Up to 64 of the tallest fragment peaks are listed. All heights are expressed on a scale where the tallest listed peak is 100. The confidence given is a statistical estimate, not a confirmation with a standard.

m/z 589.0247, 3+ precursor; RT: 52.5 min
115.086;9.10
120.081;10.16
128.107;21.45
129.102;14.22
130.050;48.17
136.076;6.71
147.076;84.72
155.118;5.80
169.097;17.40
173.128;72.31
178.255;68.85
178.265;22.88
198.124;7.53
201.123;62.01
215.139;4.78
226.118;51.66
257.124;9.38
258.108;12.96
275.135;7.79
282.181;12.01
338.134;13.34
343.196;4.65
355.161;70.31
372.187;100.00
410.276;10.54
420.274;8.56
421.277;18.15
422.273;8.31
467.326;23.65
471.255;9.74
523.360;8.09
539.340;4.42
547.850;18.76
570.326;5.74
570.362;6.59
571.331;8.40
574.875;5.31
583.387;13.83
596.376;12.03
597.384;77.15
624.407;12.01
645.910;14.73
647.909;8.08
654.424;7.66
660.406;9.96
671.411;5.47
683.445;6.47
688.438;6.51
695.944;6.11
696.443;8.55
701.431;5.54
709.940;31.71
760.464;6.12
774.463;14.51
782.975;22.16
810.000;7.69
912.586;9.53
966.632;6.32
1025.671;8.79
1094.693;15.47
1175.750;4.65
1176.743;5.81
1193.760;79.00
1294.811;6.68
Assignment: VTPALKLTKTIQVPQQ, probability 0.90
Formula: C80H141N21O23 | Calculated mass: 1764.0509 Da | Mass error: +0.8 ppm | Intensity explained: 53% | Bond coverage: 5 of 15 | Protein match: Polymerase delta-interacting protein 3 (POLDIP3, Q9BY77) | Neutral mass: 1764.052 Da | Residues whose order the peaks leave open: V1-T2, P3-Q12
Peak labels: 372.19 (y3) | 147.08 (y1) | 173.13 (a2) | 355.16 (y3-NH3) | 201.12 (b2) | 226.12 (int(PQ)) | 130.05 (y1-NH3) | 782.98 (y14++) | 169.10 (int(PA)) | 774.46 (y14-NH3++) | 258.11 (y2-NH3) | 624.41 (int(PALKLT)) | 282.18 (int(PAL)) | 410.28 (int(PALK)) | 471.26 (y4) | 257.12 (y2-H2O) | 523.36 (int(PALKL)) | 647.91 (b12++) | 275.14 (y2) | 810.00 (b15++) | 198.12 (int(PQ-CO)) | 1294.81 (b12) | 688.44 (b13-H2O++) | 574.88 (b11-H2O++) | 215.14 (int(LT)) | 343.20 (int(TIQ))

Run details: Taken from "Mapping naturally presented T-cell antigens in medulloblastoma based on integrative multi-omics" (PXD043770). Biological source: Homo sapiens. No enzymatic digestion preceded the measurement of these peptides. Spectra from Orbitrap Fusion Lumos, fragmentation method HCD.